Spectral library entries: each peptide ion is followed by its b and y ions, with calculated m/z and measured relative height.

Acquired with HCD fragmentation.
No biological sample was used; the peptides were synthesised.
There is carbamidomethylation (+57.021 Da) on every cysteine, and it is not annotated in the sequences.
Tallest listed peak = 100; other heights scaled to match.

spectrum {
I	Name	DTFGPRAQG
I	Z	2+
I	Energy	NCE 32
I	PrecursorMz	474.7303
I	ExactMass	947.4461
  217.082 | 17 <b2>
  264.648 | 5 <y5^2>
  366.693 | 5 <y7^2>
  421.172 | 1 <b4>
  431.236 | 1 <y4>
  528.289 | 45 <y5>
  585.310 | 100 <y6>
  674.326 | 2 <b6>
  732.379 | 65 <y7>
  745.363 | 1 <b7>
}

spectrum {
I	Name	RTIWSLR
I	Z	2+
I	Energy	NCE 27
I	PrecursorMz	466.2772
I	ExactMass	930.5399
  175.119 | 100 <y1>
  258.156 | 4 <b2>
  279.163 | 2 <b4^2>
  288.203 | 5 <y2>
  322.679 | 2 <b5^2>
  371.240 | 11 <b3>
  375.235 | 5 <y3>
  557.319 | 16 <b4>
  561.314 | 11 <y4>
  644.352 | 33 <b5>
  674.398 | 17 <y5>
  757.436 | 65 <b6>
  775.446 | 52 <y6>
}

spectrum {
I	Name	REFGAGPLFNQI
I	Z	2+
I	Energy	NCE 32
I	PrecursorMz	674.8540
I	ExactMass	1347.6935
  132.102 | 2 <y1>
  260.160 | 10 <y2>
  286.151 | 5 <b2>
  309.653 | 3 <b6^2>
  358.180 | 18 <b7^2>
  374.203 | 6 <y3>
  414.722 | 5 <b8^2>
  433.219 | 4 <b3>
  488.256 | 2 <b9^2>
  490.241 | 5 <b4>
  521.272 | 2 <y4>
  545.277 | 2 <b10^2>
  561.278 | 19 <b5>
  609.307 | 13 <b11^2>
  618.299 | 67 <b6>
  715.352 | 4 <b7>
  731.409 | 2 <y6>
  788.430 | 1 <y7>
  828.436 | 100 <b8>
  975.505 | 45 <b9>
  1089.548 | 25 <b10>
  1217.606 | 3 <b11>
}

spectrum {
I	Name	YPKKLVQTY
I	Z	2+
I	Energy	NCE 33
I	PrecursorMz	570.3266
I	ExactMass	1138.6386
  182.081 | 70 <y1>
  261.123 | 22 <b2>
  283.129 | 89 <y2>
  365.237 | 4 <b6^2>
  411.187 | 9 <y3>
  429.266 | 9 <b7^2>
  440.269 | 10 <y7^2>
  479.790 | 47 <b8^2>
  488.795 | 100 <y8^2>
  510.256 | 2 <y4>
  517.313 | 8 <b4>
  623.340 | 2 <y5>
  630.397 | 16 <b5>
  729.466 | 39 <b6>
  751.435 | 22 <y6>
  857.524 | 40 <b7>
  879.530 | 43 <y7>
  958.572 | 15 <b8>
  976.583 | 39 <y8>
}

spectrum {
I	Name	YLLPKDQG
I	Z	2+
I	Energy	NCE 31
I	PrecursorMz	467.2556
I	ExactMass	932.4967
  204.098 | 1 <y2>
  272.640 | 3 <y5^2>
  277.155 | 58 <b2>
  319.125 | 4 <y3>
  329.182 | 1 <y6^2>
  447.220 | 15 <y4>
  544.273 | 100 <y5>
  657.357 | 45 <y6>
  770.441 | 3 <y7>
}

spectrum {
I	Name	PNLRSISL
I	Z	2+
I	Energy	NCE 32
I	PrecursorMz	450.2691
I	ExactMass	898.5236
  132.102 | 28 <y1>
  212.103 | 20 <b2>
  219.134 | 33 <y2>
  241.148 | 3 <b4^2>
  284.664 | 14 <b5^2>
  325.187 | 2 <b3>
  341.206 | 7 <b6^2>
  384.722 | 10 <b7^2>
  481.288 | 7 <b4>
  568.320 | 24 <b5>
  575.351 | 17 <y5>
  681.404 | 27 <b6>
  688.435 | 40 <y6>
  768.436 | 23 <b7>
  802.478 | 100 <y7>
}